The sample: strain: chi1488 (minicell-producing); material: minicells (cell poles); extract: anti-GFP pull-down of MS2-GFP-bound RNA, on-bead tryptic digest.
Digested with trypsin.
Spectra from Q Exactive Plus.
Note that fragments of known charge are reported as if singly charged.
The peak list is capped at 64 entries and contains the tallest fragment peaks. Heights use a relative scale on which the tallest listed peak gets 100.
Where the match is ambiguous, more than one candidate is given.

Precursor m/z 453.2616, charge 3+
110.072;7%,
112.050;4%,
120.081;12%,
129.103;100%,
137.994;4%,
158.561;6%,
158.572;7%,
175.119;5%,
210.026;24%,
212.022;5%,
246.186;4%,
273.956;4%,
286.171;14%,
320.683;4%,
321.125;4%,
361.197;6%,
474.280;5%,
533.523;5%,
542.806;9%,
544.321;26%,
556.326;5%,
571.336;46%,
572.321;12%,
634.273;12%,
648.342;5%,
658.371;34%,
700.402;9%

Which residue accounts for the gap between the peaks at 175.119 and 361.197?
The difference is 186.078, which corresponds to tryptophan (W), residue mass 186.079.

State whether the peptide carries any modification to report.
None to report.

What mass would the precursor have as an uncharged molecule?
1356.763 Da, obtained as 3 × (m/z − 1.00728).

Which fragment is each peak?
y1 = 175.12, y4++ = 286.17, y5-H2O++ = 320.68, y2 = 361.20, y3 = 474.28, a6 = 544.32, y4 = 571.34, b6 = 572.32, y5 = 658.37, b7 = 700.40

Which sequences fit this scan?
* ARSGSIKSPIWR | very strong

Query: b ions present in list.
b6 and b7.